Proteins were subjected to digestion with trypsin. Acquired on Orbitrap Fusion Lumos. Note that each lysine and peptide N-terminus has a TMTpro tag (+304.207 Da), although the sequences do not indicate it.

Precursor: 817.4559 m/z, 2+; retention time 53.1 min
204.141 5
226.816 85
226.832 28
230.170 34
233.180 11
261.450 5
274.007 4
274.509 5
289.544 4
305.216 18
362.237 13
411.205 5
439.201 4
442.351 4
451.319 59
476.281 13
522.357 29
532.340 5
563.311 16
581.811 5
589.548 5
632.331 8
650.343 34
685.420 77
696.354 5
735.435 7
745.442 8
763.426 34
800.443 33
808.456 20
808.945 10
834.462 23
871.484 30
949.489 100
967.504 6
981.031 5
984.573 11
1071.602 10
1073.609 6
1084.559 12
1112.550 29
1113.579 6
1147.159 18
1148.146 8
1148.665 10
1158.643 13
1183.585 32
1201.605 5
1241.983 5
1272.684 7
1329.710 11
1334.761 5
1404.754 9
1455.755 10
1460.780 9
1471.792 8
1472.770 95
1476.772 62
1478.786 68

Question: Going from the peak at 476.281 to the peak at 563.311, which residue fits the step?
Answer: The residue mass of serine (S) is 87.032, which matches the gap of 87.030.

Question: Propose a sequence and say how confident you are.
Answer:
#1 GNSSLADYAK [0.99]

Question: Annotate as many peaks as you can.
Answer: 305.216 -> intact tag; 362.237 -> b1+; 451.319 -> y1+; 476.281 -> b2+; 522.357 -> y2+; 563.311 -> b3+; 632.331 -> b4-H2O+; 650.343 -> b4+; 685.420 -> y3+; 735.435 -> a5+; 763.426 -> b5+; 800.443 -> y4+; 808.456 -> precursor-H2O++; 808.945 -> precursor-NH3++; 834.462 -> b6+; 871.484 -> y5+; 949.489 -> b7+; 984.573 -> y6+; 1071.602 -> y7+; 1084.559 -> a8+; 1112.550 -> b8+; 1158.643 -> y8+; 1183.585 -> b9+; 1272.684 -> y9+

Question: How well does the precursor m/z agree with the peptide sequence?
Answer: Expected m/z 817.4557; deviation +0.3 ppm.